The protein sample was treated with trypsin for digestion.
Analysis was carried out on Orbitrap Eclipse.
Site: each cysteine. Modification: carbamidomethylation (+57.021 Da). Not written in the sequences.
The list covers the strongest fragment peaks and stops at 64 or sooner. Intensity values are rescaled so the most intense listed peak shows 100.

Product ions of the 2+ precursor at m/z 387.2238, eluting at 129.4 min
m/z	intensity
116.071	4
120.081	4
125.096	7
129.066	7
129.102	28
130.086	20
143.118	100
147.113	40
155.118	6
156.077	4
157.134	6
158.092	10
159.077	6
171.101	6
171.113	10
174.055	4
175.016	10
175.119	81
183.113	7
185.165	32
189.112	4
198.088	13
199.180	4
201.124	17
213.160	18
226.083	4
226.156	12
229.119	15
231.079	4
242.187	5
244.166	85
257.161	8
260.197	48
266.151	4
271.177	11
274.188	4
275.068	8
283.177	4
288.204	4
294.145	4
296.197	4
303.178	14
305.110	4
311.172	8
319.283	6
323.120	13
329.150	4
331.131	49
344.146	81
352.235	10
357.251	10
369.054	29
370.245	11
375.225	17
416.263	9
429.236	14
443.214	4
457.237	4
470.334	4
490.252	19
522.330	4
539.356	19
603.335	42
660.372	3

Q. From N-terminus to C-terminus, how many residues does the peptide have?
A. Residue count: 7.

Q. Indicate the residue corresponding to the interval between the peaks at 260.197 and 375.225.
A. A residue mass of 115.027, that of aspartate (D), matches the observed gap of 115.028.

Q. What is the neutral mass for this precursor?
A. Neutral mass = 2 × (m/z − 1.00728) = 772.433 Da.

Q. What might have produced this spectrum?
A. AVLDDIK, probability 99%

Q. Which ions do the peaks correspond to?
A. 129.102 = y1-H2O, 130.086 = y1-NH3, 143.118 = a2, 147.113 = y1, 171.113 = b2, 242.187 = y2-H2O, 260.197 = y2, 344.146 = internal LDD, 375.225 = y3, 443.214 = internal VLDD, 490.252 = y4, 603.335 = y5

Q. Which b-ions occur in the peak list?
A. b2.